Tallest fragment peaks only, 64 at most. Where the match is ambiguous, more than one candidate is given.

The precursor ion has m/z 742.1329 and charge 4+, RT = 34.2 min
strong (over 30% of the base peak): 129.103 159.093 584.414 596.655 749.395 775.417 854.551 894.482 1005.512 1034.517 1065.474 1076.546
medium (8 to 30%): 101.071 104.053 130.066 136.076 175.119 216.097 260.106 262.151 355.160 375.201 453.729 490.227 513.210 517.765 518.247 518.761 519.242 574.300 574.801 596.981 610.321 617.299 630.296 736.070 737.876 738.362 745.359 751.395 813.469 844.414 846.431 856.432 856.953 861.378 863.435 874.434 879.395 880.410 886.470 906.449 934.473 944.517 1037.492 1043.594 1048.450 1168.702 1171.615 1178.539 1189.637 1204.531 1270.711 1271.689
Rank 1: NKEQDYTWIPAADYVQVMNDPVLKK
Certainty: probable
PTMs: none
Theoretical neutral mass: 2964.4691 Da
Precursor error: +11.2 ppm
Share of listed intensity explained: 36%
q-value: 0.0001
From protein: Heme-binding protein A (DEACI_0294, A0A8S0W1P5)
Observed mass: 2964.502 Da
Order not shown by the fragments: N1-T7, P10-Y14, V15-Q16, N19-D20, P21-K25
Marked peaks: 101.071 is imm. Q, 104.053 is imm. M, 129.103 is y1-H2O, 136.076 is imm. Y, 159.093 is imm. W, 355.160 is b3-NH3, 584.414 is y5, 596.655 is y16(3+), 737.876 is parent-NH3(4+), 813.469 is y7, 861.378 is b7-H2O, 879.395 is b7, 894.482 is y16(2+), 944.517 is y8, 1043.594 is y9, 1048.450 is b8-NH3, 1065.474 is b8, 1178.539 is b9, 1270.711 is y11
Apparently also in the isolation window: SFVRDVAMQIAAANPQYVSR/3 at m/z 741.72, with 175.119 is y1, 262.151 is y2, 749.395 is y6, 775.417 is b7, 863.435 is y7, 906.449 is b8, 934.473 is y8, 1005.512 is y9, 1034.517 is b9, 1076.546 is y10, 1189.637 is y11

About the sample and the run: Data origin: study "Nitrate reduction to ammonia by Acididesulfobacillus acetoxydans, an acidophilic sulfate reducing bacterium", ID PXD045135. Origin (species): Acididesulfobacillus acetoxydans. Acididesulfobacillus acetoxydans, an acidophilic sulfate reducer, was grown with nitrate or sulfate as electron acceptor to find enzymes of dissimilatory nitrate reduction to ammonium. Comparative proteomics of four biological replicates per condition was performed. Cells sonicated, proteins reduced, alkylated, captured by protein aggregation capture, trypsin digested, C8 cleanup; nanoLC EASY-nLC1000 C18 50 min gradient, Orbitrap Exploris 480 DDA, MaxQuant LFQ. Sample conditions: strain: DSM 29876; material: cells; medium: anoxic basal medium with glycerol and yeast extract; time: mid-exponential phase; treatment: nitrate as electron acceptor (20 mM nitrate). Proteins were proteolysed with trypsin. Instrument used: Orbitrap Exploris 480. Fragmentation used: HCD.